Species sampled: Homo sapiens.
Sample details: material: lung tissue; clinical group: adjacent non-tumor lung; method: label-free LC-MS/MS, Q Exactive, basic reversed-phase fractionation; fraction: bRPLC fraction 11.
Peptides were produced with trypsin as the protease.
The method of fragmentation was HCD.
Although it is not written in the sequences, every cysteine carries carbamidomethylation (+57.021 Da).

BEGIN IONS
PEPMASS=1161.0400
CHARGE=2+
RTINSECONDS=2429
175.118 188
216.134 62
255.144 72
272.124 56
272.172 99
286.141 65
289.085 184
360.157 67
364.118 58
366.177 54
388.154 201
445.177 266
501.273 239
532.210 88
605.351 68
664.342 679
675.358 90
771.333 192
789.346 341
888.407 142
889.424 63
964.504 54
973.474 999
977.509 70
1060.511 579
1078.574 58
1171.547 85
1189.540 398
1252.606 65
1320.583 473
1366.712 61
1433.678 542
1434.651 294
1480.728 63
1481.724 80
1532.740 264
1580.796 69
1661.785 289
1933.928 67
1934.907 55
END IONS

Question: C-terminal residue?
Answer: That is arginine (R).

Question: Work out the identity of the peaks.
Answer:
* 175.118 = y(1)
* 272.172 = y(2)
* 501.273 = y(5)
* 664.342 = y(6)
* 973.474 = y(9)
* 1060.511 = y(10)
* 1189.540 = y(11)
* 1320.583 = y(12)
* 1433.678 = y(13)
* 1532.740 = y(14)
* 1661.785 = y(15)
* 1933.928 = y(18)
* 289.085 = b(2)
* 388.154 = b(3)
* 445.177 = b(4)
* 532.210 = b(5)
* 789.346 = b(7)
* 888.407 = b(8)
* 255.144 = y(2)-NH3
* 1171.547 = y(11)-H2O
* 771.333 = b(7)-H2O
* 360.157 = a(3)
* 216.134 = internal SK
* 272.124 = internal DVG

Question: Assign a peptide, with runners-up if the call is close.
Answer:
* (+42.01)-MDVGSKEVLMESPPDYSAAPR	99%